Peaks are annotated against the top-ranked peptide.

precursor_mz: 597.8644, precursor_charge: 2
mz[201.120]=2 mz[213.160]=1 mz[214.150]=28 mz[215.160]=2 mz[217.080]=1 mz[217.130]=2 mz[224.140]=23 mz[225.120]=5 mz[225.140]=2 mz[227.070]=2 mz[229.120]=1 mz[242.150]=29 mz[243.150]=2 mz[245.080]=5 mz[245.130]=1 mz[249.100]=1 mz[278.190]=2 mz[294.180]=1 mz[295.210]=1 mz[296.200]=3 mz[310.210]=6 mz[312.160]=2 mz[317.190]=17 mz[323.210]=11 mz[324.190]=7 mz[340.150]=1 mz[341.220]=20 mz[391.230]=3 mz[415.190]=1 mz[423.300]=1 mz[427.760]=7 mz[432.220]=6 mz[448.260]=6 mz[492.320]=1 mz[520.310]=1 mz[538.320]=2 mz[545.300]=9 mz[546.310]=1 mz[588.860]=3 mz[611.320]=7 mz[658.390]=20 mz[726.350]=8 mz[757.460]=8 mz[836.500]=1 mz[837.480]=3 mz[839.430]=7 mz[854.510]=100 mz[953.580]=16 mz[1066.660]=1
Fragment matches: 317.190 y3 +AAR, 432.220 y4 +D, 545.300 y5 +I, 658.390 y6 +L, 757.460 y7 +V, 854.510 y8 +P, 427.760 y8^2, 953.580 y9 +V, 1066.660 y10 +L, 242.150 b2 +QL, 341.220 b3 +V, 415.190 y4-17, 836.500 y8-18, 837.480 y8-17, 224.140 b2-18, 225.120 b2-17, 323.210 b3-18, 324.190 b3-17, 520.310 b5-17, 588.860 p-18^2, 213.160 internal LV, 229.120 internal ID, 310.210 internal LVP, 423.300 internal PVLI, 538.320 internal PVLID
Peptide candidates: {"QLVPVLIDAAR": 0.99}
Modifications: none; Formula: C54H95N15O15; Monoisotopic mass: 1193.7132 Da; Precursor error: +0.9 ppm; Intensity explained: 76%; Cleavages seen: 8 of 10; From protein: Sterol-4-alpha-carboxylate 3-dehydrogenase, decarboxylating (Nsdhl, Q5PPL3); Specificity: one end was not made by the enzyme

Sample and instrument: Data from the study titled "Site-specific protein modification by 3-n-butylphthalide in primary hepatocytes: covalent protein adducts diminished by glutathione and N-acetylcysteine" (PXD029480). The sample was obtained from Rattus norvegicus. Enzymatic digestion was performed using trypsin. The experiment used Q Exactive HF-X as its mass spectrometer.